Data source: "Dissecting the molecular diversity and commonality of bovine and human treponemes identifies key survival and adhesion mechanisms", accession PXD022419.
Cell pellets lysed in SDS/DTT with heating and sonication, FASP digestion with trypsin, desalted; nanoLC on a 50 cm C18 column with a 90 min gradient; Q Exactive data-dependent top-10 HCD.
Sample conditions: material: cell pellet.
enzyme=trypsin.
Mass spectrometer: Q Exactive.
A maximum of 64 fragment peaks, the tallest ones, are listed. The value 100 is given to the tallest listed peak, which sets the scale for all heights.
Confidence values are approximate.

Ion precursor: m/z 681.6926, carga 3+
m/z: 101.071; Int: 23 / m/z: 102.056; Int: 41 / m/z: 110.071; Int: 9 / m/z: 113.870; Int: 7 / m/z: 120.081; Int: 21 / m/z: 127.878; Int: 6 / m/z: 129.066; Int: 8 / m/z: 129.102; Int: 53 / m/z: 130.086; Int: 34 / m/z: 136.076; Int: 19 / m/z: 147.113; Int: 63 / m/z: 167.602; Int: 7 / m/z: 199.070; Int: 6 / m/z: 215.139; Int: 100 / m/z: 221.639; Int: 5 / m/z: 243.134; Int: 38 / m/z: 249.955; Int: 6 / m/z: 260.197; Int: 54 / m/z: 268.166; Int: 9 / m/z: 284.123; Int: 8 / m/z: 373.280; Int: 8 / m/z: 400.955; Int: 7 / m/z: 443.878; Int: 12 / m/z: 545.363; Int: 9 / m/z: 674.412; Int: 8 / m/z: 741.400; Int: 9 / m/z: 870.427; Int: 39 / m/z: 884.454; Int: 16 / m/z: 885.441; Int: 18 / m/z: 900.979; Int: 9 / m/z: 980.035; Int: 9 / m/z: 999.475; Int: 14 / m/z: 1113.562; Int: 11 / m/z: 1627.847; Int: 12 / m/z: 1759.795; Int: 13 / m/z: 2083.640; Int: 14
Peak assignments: 147.113 [y1 +K]; 260.197 [y2 +L]; 373.280 [y3 +I]; 545.363 [y5 +AT]; 674.412 [y6 +E]; 900.979 [y15(2+)]; 243.134 [b2 +IE]; 884.454 [b7]; 129.102 [y1-18]; 130.086 [y1-17]; 215.139 [a2]; 101.071 [imm Q]; 102.056 [imm E]
Candidate sequences: {"IEELRENIDEQEATILK": "probable"}
Modifications: none; Chemical formula: C87H147N23O33; Calculated monoisotopic mass: 2042.0532 Da; From protein: Chromosome partition protein Smc (smc, A0A0B7GWL8); Neutral mass: 2042.056 Da